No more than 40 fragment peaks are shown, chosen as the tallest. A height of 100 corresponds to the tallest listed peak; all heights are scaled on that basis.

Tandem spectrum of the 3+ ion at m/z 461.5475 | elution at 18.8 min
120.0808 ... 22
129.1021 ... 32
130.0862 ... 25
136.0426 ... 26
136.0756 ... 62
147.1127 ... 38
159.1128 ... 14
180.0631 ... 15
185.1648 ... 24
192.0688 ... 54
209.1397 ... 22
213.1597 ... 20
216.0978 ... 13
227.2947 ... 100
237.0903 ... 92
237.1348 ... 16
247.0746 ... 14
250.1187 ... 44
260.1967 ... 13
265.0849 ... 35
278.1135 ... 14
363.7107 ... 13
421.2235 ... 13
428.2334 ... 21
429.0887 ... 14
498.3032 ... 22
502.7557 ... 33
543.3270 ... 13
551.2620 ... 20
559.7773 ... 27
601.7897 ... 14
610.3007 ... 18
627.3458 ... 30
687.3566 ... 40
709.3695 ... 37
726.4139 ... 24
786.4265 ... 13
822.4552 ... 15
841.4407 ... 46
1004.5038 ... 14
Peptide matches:
* M[+31.9898]TNYDVEHTIK | 90%
Mods: dioxidation on M1 | Elemental formula: C58H91N15O22S | Precursor error: +1.7 ppm | Share of listed intensity explained: 61% | Bonds covered: 9 of 10 | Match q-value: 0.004 | Protein match: Annexin A6 (ANXA6, P08133) | Location: 569-579 | Species: Homo sapiens | Order taken from the database: H8-T9
Annotated peaks:
147.1127,y1
260.1967,y2
498.3032,y4
627.3458,y5
726.4139,y6
363.7107,y6^2+
841.4407,y7
421.2235,y7^2+
1004.5038,y8
502.7557,y8^2+
559.7773,y9^2+
610.3007,y10^2+
265.0849,b2
129.1021,y1-H2O
130.0862,y1-NH3
551.2620,y9-NH3^2+
601.7897,y10-NH3^2+
247.0746,b2-H2O
136.0426,a1
237.0903,a2
216.0978,internal-TN
250.1187,internal-NY-CO
278.1135,internal-NY
136.0756,imm(Y)

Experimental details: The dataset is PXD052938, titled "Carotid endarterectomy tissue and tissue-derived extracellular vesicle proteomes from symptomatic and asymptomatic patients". Derived from Homo sapiens. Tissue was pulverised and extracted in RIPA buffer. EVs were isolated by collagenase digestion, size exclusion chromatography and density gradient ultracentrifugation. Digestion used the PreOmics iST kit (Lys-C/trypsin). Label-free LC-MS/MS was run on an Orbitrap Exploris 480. The proteins underwent trypsin digestion. The measurements used Orbitrap Exploris 480 as the mass spectrometer and HCD for fragmentation.